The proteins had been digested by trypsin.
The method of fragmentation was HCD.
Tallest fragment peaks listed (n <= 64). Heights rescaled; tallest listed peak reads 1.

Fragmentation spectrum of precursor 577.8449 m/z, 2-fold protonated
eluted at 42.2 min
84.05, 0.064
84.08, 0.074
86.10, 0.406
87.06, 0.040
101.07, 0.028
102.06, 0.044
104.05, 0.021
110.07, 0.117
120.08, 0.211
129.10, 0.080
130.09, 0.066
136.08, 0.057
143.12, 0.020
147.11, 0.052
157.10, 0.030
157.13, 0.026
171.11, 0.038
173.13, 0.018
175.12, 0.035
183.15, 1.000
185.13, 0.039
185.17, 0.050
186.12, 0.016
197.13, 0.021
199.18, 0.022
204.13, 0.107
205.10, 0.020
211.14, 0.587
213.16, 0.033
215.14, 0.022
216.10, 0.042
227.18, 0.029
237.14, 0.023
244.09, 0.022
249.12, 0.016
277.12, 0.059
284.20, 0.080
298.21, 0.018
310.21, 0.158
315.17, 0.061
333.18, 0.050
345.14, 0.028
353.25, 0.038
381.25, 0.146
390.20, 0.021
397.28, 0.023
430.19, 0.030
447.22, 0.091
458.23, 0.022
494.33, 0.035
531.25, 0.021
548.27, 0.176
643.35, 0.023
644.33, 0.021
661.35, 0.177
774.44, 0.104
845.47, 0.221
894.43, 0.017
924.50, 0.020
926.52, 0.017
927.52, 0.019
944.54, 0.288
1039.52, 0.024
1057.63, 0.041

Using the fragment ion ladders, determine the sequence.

With a charge of 2+, the precursor at m/z 577.8449 amounts to 1153.675 Da as a neutral molecule.

y ions read from the C-terminal end; the starting point is water plus a proton (19.018):
y1 147.11: +128.09 = K
y2 204.13: +57.02 = G
y3 333.18: +129.05 = E
y4 447.22: +114.04 = N
y5 548.27: +101.05 = T
y6 661.35: +113.08 = L/I
y7 774.44: +113.09 = L/I
y8 845.47: +71.03 = A
y9 944.54: +99.07 = V
y10 1057.63: +113.09 = L/I
Last y ion to whole peptide (MH+): 97.05 = P

b series, read from the N-terminus, starting from a proton (1.007):
b2 211.14: +210.13 = a mass that would fit L/I + P
b3 310.21: +99.07 = V
b4 381.25: +71.04 = A
b5 494.33: +113.08 = L/I

Spectrum assigned to PIVAILTNEGK (calc. 1153.671 Da). Telling L from I takes more than these masses.

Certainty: very strong, 99%
Fragment annotation: 183.15 [a2]; 211.14 [b2]; 86.10 [imm L/I]; 944.54 [y9]; 845.47 [y8]; 661.35 [y6]; 548.27 [y5]; 310.21 [b3]; 381.25 [b4]; 204.13 [y2]; 774.44 [y7]; 447.22 [y4]; 129.10 [y1-H2O]; 284.20 [int(IVA)]; 84.08 [imm K-NH3]; 130.09 [y1-NH3]; 84.05 [imm E-H2O]; 315.17 [y3-H2O]; 147.11 [y1]; 333.18 [y3]; 185.17 [int(IV-CO)]; 102.06 [imm E]; 216.10 [int(TN)]; 1057.63 [y10]; 87.06 [imm N]; 185.13 [int(AI)]; 171.11 [int(VA)]; 353.25 [a4]; 494.33 [b5]; 213.16 [int(IV)]; 227.18 [int(IL)]; 345.14 [int(TNE)]; 157.13 [int(AI-CO)]; 397.28 [int(IVAI)]; 199.18 [int(IL-CO)]; 244.09 [int(NE)]; 458.23 [int(LTNE)]; 215.14 [int(LT)]; 197.13 [int(LT-H2O)]; 143.12 [int(VA-CO)]; 927.52 [y9-NH3]; 298.21 [int(AIL)]; 186.12 [y2-H2O]